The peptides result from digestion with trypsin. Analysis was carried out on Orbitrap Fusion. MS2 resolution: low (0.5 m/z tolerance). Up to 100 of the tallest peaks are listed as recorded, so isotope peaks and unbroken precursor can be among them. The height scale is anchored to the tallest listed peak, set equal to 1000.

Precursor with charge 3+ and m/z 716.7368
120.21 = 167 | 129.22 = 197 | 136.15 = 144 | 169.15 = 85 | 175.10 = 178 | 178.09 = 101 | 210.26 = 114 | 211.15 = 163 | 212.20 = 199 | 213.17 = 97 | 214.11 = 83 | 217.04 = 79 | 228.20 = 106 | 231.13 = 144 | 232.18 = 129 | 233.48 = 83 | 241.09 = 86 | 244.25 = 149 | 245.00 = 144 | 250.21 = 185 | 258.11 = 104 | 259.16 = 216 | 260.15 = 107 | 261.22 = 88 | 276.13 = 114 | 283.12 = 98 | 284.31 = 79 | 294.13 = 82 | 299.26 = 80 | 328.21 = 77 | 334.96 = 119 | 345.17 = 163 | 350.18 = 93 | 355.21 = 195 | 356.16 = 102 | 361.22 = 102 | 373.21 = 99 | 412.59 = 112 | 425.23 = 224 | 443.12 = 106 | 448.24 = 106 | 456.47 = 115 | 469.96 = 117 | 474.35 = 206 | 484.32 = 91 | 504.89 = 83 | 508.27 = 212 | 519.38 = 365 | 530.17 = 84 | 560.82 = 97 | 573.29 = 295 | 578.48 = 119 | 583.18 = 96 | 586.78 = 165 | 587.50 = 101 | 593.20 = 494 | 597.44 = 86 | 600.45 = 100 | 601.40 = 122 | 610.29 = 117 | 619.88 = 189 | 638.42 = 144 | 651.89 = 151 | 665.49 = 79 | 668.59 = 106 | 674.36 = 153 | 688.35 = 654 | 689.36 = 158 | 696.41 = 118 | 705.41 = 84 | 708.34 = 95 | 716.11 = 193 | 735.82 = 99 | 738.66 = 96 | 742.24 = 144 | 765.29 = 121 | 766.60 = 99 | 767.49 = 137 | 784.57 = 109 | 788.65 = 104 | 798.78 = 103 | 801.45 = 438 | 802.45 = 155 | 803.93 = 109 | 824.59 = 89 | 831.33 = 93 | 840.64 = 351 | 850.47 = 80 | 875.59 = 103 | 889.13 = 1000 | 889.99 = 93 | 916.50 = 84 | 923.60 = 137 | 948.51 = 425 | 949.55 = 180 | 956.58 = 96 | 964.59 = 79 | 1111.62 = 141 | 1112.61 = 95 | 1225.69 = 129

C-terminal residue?
Arginine, symbol R.

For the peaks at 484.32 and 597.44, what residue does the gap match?
The peaks are 113.12 apart, matching leucine or isoleucine (L/I) with residue mass 113.08.

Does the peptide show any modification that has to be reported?
No, none to report.

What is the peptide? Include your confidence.
ARKQIVAGVNYFLDVELGR
Confidence: secure

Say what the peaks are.
m/z 120.21: immonium F
m/z 136.15: immonium Y
m/z 175.10: y1
m/z 211.15: b2-NH3
m/z 228.20: b2
m/z 299.26: b5²⁺
m/z 345.17: y3
m/z 474.35: y4
m/z 484.32: b4
m/z 519.38: b10²⁺
m/z 573.29: y5
m/z 597.44: b5
m/z 665.49: b12-H2O²⁺
m/z 674.36: b12²⁺
m/z 688.35: y6
m/z 689.36: y6 iso1
m/z 696.41: b6
m/z 767.49: b7
m/z 788.65: b14²⁺
m/z 801.45: y7
m/z 802.45: y7 iso1
m/z 923.60: b9
m/z 948.51: y8
m/z 949.55: y8 iso1
m/z 1111.62: y9
m/z 1112.61: y9 iso1
m/z 1225.69: y10

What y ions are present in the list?
y1, y3, y4, y5, y6, y7, y8, y9 and y10.

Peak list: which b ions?
b2, b4, b5, b6, b7, b9, b10, b12 and b14.

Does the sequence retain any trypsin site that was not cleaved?
2, on the C-terminal side of R2 and K3.

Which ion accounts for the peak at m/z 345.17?
The ion observed at m/z 345.17 is y3. It represents the last 3 residues (LGR), charge 1+.